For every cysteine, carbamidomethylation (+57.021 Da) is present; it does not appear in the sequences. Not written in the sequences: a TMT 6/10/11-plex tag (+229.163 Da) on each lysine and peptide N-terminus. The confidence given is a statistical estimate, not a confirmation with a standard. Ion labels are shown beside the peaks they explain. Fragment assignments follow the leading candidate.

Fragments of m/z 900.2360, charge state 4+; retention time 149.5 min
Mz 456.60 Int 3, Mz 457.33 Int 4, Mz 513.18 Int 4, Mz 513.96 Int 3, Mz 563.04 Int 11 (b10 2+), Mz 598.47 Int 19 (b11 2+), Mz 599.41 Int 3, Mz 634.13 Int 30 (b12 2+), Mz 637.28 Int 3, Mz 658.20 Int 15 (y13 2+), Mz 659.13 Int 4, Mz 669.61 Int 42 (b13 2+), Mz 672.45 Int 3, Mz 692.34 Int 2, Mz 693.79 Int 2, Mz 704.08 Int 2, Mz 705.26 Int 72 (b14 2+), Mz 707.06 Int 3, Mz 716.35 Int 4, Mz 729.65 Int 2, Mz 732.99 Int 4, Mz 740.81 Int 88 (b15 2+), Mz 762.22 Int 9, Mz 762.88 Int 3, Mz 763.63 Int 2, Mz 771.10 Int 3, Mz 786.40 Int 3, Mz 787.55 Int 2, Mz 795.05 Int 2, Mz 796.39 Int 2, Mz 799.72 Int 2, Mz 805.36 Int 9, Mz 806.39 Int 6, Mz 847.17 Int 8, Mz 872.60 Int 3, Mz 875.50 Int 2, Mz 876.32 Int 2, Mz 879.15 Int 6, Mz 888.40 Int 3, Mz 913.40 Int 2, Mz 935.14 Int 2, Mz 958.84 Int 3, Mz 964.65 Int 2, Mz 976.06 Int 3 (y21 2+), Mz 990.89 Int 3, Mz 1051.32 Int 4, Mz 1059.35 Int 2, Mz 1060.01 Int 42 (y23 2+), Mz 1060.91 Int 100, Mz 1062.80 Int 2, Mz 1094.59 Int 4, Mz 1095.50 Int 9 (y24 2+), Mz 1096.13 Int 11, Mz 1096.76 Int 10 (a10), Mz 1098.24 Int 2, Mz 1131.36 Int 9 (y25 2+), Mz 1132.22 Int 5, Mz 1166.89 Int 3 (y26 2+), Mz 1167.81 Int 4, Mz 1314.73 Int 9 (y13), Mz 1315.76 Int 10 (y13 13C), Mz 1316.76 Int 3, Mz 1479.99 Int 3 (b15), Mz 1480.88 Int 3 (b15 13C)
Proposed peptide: SLTPAAAALVAAAAAPAPGPAATAAPASPAALDVCTGR
How sure: uncertain, 60%
Lower-ranked matches: anything else - uncertain, 40%

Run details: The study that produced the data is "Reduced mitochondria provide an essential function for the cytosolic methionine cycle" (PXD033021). The biological material was derived from Paratrimastix pyriformis. Proteolysis: trypsin. Fragmentation was carried out by CID, with Orbitrap Fusion as the instrument. MS2 resolution: low (0.5 m/z tolerance).